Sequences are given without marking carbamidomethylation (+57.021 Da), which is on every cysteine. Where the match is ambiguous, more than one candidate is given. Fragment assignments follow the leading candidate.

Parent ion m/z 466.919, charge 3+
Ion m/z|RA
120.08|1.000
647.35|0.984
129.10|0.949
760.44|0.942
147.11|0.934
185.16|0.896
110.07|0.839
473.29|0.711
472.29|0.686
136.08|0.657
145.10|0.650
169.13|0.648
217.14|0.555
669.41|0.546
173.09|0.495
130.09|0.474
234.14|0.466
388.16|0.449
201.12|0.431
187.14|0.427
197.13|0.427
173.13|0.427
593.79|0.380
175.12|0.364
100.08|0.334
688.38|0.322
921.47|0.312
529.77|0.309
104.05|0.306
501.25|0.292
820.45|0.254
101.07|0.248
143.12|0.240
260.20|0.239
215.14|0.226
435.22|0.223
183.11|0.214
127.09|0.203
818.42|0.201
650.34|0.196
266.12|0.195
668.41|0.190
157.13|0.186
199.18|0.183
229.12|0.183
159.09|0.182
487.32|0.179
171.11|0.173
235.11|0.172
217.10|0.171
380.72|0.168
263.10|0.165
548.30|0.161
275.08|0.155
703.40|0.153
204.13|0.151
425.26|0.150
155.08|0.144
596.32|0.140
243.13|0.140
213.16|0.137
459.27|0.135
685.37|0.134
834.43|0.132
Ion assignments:
mz,ion
129.10,y(1)-H2O
147.11,y(1)
185.16,a(2)
110.07,immonium H
130.09,y(1)-NH3
234.14,y(2)
593.79,y(11)++
921.47,y(8)
529.77,y(9)++
104.05,immonium M
101.07,immonium Q
650.34,y(12)++
266.12,internal GAH
213.16,b(2)
834.43,y(7)
Possible identities:
1) VIGAHSLQEMVSK | 99%
Modified residues: none | Molecular formula: C60H103N17O19S | Theoretical neutral mass: 1397.7337 Da | Matched intensity: 29% | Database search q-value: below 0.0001

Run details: The analysed material came from Actinia fragacea. Sample conditions: material: nematocysts; extract: SDT buffer protein extract, trypsin digest. The digest was prepared with trypsin. Instrument | Q Exactive HF.